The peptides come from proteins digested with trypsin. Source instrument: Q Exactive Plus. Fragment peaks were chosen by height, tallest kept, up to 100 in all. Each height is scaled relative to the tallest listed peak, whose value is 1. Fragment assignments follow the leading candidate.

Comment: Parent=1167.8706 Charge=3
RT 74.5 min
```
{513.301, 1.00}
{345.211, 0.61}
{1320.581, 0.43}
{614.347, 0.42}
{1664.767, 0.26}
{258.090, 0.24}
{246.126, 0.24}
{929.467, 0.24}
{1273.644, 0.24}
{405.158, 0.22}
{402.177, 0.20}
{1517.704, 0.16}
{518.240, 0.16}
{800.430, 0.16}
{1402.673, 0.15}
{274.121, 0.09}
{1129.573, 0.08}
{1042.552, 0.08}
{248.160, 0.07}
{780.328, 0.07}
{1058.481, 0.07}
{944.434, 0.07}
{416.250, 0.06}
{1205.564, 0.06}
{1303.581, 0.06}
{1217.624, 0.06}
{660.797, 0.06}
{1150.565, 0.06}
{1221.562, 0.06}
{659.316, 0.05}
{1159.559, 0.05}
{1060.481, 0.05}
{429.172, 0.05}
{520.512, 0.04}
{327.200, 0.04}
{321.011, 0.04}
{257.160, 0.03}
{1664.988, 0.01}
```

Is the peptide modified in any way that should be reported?
Yes, the peptide is modified: carbamidomethylation on C1 and carbamidomethylation on C13.

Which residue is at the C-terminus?
K = lysine.

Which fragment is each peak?
y2 (248.160), y3 (345.211), y4 (416.250), y5 (513.301), y5++ (257.160), y6 (614.347), y7 (800.430), y8 (929.467), y9 (1042.552), y10 (1129.573), y12 (1273.644), y13 (1402.673), y14 (1517.704), y15 (1664.767), b2 (274.121), b3 (402.177), b5 (659.316), b8 (944.434), b9 (1058.481), b10 (1205.564), b11 (1320.581), b11++ (660.797), y3-H2O (327.200), b11-NH3 (1303.581), b13-H2O++ (780.328), a2 (246.126), internal PC[Carbamidomethyl] (258.090), internal PC[Carbamidomethyl]F (405.158), internal PC[Carbamidomethyl]FL (518.240)

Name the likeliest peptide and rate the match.
C[Carbamidomethyl]IQKEGVENFDPC[Carbamidomethyl]FLFDEGSSIEWTPAPTK
Confidence: 0.99

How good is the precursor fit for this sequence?
Since the calculated m/z is 1167.8708, the error works out to -0.1 ppm.

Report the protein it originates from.
Phosphoribulokinase (Prk, B5Y5F0), residues 262 to 291.

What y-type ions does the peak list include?
y2, y3, y4, y5, y6, y7, y8, y9, y10, y12, y13, y14 and y15.

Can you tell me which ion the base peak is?
Assignment for m/z 513.301: y5, i.e. the last 5 residues (PAPTK), charge 1+.